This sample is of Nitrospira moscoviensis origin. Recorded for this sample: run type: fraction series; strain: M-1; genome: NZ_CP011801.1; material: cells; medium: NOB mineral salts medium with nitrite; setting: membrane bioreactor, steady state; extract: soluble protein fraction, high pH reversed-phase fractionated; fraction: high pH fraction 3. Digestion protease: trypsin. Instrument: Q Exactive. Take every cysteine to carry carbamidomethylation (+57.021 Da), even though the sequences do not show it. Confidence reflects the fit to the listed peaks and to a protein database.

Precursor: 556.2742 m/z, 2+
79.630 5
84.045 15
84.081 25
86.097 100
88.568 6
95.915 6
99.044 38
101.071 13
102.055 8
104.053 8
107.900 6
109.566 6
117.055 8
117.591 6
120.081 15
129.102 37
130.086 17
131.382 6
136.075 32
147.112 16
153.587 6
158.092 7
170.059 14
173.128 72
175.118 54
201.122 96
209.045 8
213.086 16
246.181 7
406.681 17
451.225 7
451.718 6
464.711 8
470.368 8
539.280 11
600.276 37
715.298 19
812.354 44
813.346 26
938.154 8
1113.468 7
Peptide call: SLVPDFYDR [0.99]
Precursor error: -0.7 ppm
Backbone bonds with an ion: 5 of 8
Protein match: Trigger factor (tig, A0A0K2G6S9)
Protein positions: 71-79
Species: Nitrospira moscoviensis
Precursor neutral mass: 1110.534 Da
Peak labels:
86.097  imm. L/I
120.081  imm. F
136.075  imm. Y
158.092  y1-NH3+
173.128  a2+
175.118  y1+
201.122  b2+
213.086  internal-PD
406.681  y6++
600.276  y4+
715.298  y5+
812.354  y6+